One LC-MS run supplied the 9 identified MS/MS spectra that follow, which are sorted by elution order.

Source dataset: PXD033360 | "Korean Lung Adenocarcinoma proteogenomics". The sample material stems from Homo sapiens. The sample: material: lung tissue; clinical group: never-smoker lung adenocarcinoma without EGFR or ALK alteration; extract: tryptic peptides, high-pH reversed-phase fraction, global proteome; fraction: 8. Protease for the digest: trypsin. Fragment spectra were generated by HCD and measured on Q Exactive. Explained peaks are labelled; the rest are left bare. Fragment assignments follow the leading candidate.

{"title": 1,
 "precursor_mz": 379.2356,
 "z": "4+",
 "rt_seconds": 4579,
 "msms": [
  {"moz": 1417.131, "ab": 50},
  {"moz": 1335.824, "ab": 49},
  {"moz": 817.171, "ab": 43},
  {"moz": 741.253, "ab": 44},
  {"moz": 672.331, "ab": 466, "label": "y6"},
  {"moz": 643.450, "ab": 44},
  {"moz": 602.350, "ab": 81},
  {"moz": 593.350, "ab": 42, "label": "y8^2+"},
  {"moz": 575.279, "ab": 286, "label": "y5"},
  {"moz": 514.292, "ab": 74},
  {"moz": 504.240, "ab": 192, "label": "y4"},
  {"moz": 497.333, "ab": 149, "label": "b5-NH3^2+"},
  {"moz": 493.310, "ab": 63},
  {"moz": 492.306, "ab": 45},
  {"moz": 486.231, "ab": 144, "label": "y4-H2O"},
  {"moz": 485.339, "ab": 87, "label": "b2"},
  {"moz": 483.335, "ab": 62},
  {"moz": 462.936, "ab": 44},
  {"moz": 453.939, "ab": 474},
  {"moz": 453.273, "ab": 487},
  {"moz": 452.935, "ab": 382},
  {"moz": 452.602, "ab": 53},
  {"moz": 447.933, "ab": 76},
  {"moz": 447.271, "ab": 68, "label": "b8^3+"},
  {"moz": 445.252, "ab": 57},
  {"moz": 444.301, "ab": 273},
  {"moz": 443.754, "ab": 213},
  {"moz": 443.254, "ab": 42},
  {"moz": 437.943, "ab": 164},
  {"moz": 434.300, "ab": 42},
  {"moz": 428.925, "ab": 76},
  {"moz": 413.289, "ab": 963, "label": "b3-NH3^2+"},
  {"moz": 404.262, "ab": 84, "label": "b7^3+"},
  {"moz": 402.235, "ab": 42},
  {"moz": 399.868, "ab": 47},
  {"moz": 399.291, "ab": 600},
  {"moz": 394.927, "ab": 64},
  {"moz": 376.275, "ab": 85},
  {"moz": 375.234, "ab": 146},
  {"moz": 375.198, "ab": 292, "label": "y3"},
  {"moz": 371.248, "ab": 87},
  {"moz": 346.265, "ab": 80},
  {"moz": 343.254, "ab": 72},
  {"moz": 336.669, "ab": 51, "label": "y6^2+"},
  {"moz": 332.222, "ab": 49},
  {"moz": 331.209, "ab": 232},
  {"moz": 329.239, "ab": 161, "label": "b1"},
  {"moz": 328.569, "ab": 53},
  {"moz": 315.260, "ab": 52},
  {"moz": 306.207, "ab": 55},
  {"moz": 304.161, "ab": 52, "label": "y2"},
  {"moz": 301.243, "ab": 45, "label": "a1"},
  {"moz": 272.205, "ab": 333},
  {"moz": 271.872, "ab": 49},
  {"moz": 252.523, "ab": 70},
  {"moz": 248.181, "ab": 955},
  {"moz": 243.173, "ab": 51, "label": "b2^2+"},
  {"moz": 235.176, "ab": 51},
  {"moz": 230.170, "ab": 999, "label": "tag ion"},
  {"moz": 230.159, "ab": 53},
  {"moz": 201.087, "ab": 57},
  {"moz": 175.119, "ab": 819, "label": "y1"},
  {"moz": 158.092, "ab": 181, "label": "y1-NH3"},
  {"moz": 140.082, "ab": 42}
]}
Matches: {"(+229.16)-VRK(+229.16)PAEAER": "very high, 99%"}

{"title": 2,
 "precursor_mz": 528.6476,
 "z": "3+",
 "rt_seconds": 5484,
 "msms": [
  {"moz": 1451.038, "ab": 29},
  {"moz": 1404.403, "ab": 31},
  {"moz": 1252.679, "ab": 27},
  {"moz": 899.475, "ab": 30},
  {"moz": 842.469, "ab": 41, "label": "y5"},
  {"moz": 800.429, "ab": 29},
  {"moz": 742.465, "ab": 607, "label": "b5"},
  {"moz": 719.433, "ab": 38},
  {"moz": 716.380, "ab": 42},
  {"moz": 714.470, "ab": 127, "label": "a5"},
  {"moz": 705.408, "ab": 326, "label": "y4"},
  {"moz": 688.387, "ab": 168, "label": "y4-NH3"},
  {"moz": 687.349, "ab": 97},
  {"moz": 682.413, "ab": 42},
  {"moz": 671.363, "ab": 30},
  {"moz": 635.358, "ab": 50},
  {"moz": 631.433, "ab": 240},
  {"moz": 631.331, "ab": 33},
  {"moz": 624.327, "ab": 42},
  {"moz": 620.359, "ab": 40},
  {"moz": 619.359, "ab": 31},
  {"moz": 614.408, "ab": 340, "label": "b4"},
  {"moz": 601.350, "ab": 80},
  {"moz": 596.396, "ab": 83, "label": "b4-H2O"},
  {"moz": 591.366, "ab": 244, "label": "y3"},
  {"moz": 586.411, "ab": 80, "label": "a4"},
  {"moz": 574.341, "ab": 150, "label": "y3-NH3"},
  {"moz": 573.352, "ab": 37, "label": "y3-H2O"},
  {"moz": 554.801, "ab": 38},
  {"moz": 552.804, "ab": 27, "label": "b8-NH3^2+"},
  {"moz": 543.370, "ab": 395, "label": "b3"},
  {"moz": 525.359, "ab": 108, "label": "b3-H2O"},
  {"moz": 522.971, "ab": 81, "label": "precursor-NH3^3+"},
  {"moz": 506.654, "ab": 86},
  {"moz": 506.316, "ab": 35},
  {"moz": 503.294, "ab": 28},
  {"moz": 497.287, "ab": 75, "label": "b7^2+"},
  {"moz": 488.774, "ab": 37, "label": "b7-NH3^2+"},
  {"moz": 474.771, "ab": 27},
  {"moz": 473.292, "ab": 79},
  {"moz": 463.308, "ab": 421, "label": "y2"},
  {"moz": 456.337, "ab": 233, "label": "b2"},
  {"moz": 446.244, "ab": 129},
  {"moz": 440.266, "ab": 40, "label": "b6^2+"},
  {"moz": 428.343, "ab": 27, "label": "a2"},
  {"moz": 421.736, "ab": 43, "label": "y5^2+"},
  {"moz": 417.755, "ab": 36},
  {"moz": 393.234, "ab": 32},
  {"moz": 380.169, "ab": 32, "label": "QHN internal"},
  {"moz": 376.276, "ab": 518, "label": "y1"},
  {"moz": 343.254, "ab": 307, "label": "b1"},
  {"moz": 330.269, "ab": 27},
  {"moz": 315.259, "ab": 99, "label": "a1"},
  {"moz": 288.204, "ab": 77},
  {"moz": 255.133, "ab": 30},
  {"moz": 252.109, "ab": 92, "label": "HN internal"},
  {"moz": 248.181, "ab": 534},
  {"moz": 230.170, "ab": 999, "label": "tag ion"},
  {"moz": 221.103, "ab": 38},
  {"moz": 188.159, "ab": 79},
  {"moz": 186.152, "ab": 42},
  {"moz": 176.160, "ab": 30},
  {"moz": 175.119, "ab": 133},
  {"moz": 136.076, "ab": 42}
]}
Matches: {"(+229.16)-LISAQHNQSK(+229.16)": "very high, 99%"}

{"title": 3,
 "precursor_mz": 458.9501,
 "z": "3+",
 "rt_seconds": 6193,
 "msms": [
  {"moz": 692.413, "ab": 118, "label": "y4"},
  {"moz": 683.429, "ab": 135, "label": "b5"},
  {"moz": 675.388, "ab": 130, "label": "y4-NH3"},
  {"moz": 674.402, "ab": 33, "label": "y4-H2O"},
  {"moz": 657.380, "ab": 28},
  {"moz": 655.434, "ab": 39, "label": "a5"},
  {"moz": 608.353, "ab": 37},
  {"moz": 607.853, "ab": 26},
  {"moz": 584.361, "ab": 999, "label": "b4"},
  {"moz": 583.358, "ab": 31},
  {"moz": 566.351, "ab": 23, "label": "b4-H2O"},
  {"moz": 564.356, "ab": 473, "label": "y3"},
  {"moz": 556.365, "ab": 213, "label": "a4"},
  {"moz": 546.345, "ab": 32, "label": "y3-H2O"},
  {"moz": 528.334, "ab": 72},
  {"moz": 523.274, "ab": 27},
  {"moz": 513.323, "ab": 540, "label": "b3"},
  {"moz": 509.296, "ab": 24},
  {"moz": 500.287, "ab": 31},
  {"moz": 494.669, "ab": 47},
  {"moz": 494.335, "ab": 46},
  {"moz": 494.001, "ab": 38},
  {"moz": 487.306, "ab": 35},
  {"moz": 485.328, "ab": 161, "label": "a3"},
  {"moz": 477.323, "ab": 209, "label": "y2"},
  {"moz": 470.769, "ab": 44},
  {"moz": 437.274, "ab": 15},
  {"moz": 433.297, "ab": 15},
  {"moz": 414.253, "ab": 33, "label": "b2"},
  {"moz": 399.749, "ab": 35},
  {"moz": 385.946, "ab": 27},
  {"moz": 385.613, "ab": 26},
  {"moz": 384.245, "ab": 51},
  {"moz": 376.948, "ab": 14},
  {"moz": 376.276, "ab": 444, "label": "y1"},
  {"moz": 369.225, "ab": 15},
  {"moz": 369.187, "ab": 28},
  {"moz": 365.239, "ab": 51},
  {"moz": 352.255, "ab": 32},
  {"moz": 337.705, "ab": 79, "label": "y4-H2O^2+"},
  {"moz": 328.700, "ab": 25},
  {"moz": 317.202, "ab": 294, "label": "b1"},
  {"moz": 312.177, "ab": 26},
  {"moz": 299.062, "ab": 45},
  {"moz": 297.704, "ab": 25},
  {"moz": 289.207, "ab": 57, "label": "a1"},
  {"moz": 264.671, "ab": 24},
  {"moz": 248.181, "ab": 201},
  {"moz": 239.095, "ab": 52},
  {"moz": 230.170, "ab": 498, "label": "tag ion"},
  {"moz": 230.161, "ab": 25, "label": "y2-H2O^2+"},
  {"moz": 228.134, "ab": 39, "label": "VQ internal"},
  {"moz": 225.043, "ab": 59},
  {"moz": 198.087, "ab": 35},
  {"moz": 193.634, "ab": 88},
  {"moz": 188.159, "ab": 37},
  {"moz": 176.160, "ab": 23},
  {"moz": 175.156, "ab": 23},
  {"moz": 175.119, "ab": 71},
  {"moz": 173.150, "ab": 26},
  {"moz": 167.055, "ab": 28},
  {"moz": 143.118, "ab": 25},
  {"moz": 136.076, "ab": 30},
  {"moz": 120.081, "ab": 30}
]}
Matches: {"(+229.16)-SPVAVQSTK(+229.16)": "very high, 99%"}

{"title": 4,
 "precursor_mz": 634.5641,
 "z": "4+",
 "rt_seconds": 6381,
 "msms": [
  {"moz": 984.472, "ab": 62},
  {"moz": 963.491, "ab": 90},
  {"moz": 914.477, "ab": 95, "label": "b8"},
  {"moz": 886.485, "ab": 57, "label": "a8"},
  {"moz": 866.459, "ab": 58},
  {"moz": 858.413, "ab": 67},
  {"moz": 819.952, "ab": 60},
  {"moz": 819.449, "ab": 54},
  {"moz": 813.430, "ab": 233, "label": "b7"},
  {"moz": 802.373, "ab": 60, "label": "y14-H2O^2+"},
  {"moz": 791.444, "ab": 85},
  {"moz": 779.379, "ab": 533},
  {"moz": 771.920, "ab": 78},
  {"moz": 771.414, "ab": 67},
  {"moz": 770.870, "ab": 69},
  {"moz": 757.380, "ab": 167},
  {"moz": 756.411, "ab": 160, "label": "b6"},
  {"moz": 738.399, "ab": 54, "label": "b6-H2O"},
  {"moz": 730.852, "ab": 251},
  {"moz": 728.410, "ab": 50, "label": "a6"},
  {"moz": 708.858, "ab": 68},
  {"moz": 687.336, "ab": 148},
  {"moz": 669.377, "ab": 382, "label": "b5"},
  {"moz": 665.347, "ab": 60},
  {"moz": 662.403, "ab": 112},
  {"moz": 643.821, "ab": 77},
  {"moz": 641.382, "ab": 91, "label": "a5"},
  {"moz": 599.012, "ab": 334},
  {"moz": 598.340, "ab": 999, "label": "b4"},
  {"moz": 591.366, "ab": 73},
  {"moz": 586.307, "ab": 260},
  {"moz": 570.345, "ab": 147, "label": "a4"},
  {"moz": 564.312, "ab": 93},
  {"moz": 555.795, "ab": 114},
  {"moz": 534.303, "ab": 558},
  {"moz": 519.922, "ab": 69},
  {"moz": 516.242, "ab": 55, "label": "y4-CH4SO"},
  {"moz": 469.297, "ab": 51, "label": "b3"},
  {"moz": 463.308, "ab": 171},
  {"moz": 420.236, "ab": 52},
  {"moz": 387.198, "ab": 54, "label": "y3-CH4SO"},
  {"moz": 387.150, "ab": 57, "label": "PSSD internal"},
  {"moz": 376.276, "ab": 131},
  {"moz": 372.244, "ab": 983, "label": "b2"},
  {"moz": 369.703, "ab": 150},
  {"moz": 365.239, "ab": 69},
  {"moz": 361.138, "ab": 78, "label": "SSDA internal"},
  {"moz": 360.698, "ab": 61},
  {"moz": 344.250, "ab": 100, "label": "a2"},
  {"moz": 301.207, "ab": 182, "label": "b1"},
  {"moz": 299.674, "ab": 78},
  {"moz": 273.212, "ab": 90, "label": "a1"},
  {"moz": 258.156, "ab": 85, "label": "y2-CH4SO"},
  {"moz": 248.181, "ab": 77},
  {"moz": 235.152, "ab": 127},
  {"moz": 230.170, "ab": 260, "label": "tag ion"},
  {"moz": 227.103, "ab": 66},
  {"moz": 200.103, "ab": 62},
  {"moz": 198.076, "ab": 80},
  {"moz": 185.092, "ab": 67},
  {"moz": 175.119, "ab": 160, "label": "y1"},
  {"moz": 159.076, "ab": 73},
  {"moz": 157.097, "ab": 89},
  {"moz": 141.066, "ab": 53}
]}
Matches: {"(+229.16)-AAPEASGTPSSDAVSRLEEEM(+15.99)R": "high, 90%"}

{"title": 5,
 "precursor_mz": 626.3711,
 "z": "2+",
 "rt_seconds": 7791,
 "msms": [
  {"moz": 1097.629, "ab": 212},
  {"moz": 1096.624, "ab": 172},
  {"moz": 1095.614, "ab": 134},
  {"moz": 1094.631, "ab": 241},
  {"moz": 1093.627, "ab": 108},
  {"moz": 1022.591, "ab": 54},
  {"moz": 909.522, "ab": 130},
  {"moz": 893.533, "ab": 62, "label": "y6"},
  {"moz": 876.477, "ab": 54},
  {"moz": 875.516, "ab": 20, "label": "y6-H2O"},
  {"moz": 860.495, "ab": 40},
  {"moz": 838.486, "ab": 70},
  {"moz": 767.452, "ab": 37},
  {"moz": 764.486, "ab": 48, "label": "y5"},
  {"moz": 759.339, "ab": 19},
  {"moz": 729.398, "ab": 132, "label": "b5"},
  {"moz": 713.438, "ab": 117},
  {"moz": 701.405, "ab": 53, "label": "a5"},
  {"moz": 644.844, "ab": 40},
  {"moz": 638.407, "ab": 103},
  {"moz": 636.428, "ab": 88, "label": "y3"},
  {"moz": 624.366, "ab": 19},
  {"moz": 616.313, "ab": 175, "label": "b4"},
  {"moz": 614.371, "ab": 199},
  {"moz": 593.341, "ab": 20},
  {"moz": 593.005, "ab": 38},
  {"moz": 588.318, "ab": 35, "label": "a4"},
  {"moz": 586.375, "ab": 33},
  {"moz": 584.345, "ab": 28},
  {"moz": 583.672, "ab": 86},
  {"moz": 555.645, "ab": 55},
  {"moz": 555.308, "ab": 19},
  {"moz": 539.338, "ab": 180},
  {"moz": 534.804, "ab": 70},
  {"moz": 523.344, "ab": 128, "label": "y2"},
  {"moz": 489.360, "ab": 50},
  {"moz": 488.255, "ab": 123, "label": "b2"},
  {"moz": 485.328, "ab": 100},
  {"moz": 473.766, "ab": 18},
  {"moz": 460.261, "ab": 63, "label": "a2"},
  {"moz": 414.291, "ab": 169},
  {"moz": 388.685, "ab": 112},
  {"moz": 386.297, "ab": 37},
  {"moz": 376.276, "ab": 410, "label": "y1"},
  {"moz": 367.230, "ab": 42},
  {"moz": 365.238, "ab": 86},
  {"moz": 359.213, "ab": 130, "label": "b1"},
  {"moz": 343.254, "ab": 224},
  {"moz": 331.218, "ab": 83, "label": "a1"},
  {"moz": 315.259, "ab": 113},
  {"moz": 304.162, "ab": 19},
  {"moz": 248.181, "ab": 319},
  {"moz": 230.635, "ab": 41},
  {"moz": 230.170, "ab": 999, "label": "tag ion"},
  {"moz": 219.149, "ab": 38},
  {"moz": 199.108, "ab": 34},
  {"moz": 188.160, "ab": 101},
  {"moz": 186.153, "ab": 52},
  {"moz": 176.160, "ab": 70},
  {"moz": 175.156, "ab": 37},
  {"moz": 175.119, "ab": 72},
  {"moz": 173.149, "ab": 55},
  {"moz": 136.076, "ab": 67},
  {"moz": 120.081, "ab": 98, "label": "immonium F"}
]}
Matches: {"(+229.16)-EEGAIFK(+229.16)": "very high, 98%"}

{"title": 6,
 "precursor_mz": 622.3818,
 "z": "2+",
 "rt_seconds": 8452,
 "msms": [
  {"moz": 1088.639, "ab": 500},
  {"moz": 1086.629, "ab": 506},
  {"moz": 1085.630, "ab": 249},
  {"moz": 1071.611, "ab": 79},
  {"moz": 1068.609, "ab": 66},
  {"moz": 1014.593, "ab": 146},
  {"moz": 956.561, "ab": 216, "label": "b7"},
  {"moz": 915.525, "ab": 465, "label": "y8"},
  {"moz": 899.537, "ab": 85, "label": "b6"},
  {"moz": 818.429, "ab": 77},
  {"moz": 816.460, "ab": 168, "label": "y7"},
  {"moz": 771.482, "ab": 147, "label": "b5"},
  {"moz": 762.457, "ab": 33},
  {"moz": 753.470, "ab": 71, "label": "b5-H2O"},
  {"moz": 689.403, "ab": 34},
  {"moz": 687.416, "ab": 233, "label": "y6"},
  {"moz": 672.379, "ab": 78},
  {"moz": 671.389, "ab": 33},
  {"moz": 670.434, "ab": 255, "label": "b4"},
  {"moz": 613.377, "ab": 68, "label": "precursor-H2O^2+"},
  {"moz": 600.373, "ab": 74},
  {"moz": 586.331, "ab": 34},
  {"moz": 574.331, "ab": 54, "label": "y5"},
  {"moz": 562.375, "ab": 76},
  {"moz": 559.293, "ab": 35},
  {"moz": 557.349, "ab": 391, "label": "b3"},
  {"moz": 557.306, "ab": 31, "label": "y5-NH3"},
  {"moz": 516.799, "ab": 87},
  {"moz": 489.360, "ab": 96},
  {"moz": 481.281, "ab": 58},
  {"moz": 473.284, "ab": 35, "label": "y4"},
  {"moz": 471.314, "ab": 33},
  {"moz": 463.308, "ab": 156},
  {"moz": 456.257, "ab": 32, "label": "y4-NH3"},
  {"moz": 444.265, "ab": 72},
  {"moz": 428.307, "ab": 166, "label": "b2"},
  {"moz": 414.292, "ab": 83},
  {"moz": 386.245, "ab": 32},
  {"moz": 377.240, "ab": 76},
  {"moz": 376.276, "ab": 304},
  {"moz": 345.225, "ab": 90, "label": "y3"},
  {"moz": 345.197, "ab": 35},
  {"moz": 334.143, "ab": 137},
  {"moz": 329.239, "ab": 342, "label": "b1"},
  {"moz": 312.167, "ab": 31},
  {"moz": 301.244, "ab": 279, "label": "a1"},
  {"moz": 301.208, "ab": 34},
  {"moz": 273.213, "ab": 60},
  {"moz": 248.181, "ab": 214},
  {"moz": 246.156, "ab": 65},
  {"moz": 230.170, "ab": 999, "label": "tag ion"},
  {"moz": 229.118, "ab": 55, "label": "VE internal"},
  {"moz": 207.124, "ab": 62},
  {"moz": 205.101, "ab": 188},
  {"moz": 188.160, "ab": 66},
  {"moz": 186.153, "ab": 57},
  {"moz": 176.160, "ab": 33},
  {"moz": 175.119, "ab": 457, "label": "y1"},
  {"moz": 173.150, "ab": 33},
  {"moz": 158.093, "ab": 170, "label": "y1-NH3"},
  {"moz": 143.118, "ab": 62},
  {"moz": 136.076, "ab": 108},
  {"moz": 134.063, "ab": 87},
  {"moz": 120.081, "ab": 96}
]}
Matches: {"(+229.16)-VVELTQGLR": "very high, 99%"}

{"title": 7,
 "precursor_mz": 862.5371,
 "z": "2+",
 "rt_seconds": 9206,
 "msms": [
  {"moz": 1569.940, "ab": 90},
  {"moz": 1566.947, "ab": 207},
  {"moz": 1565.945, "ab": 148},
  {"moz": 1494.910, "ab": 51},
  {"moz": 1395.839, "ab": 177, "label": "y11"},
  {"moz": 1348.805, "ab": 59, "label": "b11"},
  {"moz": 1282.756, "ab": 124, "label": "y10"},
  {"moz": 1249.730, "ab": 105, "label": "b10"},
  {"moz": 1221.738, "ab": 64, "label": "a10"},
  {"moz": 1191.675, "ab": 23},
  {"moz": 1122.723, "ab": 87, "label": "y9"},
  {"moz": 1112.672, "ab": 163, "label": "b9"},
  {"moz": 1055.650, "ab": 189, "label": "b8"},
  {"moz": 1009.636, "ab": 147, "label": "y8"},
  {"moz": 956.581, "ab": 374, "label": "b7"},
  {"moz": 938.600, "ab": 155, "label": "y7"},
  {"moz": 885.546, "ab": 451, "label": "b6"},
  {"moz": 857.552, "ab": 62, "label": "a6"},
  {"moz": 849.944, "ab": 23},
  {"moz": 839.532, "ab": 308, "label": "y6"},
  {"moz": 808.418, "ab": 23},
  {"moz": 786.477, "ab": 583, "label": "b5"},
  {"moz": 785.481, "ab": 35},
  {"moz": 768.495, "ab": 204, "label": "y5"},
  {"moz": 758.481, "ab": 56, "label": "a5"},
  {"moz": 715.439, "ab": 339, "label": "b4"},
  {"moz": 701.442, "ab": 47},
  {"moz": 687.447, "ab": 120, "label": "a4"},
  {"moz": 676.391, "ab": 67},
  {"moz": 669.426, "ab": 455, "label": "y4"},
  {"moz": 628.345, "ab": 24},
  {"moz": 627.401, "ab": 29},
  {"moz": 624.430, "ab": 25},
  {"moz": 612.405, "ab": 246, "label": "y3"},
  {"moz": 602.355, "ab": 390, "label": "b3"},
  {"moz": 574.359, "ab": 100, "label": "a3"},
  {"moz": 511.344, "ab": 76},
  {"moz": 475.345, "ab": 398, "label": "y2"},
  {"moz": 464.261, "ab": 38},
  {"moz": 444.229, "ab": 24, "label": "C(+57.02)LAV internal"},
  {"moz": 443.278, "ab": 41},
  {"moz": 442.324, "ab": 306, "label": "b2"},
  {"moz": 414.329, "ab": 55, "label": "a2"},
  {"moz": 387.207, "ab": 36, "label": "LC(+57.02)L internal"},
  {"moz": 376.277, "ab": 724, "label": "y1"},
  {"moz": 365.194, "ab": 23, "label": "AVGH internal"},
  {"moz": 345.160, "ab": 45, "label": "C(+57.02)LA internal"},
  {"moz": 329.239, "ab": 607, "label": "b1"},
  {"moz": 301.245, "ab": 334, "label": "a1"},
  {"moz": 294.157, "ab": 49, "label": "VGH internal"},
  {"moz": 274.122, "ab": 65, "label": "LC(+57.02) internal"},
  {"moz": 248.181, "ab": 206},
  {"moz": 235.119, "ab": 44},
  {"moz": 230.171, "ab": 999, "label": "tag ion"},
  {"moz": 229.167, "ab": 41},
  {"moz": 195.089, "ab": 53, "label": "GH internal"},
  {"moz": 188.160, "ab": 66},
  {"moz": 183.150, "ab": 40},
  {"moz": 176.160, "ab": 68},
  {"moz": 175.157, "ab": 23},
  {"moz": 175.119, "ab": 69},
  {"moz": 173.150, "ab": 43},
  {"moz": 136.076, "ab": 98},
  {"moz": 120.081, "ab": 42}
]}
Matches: {"(+229.16)-VLC(+57.02)LAVAVGHVK(+229.16)": "very high, 99%"}

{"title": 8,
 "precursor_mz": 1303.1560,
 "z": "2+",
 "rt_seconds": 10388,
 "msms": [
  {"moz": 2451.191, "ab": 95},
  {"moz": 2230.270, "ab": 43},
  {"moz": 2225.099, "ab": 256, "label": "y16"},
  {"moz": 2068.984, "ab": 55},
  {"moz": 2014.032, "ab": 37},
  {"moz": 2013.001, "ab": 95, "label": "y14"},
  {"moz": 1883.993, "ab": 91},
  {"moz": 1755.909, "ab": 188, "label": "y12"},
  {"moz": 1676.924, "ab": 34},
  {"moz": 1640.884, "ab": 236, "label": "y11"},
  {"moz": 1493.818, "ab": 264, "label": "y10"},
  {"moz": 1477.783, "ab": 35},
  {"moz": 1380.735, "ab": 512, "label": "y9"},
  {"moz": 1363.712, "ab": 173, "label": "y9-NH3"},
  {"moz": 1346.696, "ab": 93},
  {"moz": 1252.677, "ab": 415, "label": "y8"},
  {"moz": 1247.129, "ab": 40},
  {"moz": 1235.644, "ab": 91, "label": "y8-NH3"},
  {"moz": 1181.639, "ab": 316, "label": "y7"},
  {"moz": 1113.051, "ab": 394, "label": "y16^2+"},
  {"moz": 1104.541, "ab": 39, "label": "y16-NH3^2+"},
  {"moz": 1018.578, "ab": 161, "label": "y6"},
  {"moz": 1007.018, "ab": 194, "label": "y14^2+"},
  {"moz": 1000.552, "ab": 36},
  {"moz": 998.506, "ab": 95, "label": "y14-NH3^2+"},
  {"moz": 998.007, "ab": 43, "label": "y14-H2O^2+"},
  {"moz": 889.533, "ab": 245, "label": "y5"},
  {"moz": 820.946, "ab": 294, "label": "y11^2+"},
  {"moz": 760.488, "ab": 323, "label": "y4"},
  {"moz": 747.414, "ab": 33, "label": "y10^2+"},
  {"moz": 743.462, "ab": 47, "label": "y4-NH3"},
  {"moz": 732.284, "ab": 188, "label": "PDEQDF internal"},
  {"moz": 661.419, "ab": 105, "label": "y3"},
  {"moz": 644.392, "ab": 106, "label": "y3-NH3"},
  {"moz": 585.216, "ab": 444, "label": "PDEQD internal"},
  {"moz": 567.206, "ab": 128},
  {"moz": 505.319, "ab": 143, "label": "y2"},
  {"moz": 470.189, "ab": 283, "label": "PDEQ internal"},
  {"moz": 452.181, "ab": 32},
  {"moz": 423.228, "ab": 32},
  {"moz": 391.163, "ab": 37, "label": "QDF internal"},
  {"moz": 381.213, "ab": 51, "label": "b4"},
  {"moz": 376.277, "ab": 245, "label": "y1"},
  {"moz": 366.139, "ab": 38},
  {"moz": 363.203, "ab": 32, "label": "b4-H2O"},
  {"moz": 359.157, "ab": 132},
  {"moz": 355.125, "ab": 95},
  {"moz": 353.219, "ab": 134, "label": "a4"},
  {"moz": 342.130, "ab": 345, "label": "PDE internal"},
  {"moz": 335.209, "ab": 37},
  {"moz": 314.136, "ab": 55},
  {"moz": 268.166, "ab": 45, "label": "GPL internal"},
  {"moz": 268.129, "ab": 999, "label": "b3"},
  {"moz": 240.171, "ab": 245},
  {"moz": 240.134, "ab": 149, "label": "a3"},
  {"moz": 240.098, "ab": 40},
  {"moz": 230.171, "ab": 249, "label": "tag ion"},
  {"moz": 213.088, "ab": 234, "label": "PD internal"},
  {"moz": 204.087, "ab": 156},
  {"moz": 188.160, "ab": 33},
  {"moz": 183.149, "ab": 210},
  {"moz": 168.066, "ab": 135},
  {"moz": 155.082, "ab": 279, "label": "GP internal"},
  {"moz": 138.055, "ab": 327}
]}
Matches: {"(+42.01)-AGPLPDEQDFIQAYEEVREK(+229.16)": "very high, 99%"}

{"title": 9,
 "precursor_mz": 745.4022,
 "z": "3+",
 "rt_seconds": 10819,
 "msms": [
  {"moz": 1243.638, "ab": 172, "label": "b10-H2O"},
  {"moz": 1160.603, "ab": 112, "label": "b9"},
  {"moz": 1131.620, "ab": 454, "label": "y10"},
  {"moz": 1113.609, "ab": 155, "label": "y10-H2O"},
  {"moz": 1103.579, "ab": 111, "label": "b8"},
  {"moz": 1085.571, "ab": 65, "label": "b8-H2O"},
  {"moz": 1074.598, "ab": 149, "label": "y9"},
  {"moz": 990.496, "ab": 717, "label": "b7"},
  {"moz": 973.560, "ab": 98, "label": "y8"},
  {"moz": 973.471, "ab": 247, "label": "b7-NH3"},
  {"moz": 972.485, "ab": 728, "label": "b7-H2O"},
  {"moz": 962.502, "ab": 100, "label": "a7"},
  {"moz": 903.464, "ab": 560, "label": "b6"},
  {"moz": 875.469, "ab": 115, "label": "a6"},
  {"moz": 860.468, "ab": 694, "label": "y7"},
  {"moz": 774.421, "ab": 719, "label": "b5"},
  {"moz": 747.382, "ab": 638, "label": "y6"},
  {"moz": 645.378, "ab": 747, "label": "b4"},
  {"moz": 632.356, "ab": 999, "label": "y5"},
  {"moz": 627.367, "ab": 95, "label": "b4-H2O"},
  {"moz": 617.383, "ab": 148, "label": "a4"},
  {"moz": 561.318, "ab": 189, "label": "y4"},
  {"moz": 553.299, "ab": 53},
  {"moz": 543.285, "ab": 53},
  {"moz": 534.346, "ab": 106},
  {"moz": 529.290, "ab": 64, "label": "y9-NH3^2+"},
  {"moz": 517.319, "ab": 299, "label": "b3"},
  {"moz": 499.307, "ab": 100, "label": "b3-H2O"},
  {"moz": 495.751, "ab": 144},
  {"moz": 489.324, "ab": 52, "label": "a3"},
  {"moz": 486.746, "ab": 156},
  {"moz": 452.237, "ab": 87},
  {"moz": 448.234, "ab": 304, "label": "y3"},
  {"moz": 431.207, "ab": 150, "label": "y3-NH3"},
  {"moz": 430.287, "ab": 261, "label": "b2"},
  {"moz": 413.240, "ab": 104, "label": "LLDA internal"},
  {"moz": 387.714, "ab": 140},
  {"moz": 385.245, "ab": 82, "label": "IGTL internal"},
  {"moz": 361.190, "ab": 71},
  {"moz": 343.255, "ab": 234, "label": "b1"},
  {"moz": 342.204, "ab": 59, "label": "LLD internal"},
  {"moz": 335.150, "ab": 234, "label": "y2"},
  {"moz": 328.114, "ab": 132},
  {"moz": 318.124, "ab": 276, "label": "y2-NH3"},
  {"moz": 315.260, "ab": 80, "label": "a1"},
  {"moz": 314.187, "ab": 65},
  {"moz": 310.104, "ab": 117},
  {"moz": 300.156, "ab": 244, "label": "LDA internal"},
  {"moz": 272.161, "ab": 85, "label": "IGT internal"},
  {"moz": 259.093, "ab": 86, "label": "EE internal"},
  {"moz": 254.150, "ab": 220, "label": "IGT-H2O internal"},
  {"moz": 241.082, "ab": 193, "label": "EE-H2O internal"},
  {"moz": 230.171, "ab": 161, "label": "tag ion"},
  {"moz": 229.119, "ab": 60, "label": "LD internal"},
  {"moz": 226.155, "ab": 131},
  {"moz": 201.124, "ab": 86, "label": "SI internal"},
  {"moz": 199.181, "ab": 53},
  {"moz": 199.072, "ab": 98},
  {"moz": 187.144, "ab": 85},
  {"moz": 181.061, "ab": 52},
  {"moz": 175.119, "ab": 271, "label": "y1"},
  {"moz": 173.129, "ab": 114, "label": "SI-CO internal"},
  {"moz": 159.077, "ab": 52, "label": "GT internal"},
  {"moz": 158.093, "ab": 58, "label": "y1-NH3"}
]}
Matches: {"(+229.16)-LSSQEESIGTLLDAIIC(+57.02)R": "very high, 99%"}